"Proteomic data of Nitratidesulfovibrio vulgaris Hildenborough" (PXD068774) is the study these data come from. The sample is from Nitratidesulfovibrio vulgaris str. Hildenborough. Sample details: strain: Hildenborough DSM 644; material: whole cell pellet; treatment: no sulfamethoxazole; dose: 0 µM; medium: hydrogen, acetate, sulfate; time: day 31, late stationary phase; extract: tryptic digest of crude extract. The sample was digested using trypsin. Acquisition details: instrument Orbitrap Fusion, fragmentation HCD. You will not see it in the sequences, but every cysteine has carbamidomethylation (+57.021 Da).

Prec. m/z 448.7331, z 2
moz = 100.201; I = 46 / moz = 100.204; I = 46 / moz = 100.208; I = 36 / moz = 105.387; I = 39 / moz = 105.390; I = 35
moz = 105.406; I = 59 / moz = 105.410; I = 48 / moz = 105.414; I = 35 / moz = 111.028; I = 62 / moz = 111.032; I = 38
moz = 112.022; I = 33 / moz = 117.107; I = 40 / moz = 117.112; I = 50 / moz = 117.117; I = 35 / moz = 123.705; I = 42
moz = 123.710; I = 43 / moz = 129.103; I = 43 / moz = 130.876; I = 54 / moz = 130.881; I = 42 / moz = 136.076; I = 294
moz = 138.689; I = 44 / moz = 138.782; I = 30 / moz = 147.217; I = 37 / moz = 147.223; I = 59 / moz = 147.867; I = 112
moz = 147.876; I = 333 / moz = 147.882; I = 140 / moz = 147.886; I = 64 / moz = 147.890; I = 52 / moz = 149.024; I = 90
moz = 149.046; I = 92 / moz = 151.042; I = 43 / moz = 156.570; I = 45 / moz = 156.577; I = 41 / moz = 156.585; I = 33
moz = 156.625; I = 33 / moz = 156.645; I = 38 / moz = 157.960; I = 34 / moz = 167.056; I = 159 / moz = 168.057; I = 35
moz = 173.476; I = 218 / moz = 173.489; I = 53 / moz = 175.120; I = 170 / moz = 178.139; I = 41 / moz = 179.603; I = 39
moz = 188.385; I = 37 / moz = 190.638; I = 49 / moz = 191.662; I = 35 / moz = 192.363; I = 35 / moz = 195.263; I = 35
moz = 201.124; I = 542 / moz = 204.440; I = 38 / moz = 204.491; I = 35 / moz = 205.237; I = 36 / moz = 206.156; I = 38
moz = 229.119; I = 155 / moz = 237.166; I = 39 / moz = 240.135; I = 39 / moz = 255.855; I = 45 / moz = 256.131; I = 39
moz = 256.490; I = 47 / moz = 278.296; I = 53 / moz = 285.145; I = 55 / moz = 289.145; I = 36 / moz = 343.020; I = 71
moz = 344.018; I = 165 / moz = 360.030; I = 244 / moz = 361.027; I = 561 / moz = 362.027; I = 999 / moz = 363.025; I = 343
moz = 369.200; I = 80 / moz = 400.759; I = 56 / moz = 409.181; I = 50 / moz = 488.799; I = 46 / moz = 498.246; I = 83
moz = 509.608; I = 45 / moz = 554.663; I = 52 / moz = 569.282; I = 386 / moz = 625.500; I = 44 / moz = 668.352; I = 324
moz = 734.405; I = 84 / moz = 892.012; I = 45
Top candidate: DIVAEGHR (confident, 98%)
Chemical formula: C37H61N13O13
Theoretical neutral mass: 895.4512 Da
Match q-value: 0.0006
Protein's organism: Nitratidesulfovibrio vulgaris
Precursor neutral mass: 895.452 Da
Peaks accounted for: 175.120 -> y1 +R, 369.200 -> y3 +GH, 498.246 -> y4 +E, 569.282 -> y5 +A, 285.145 -> y5²⁺, 668.352 -> y6 +V, 229.119 -> b2 +DI, 201.124 -> a2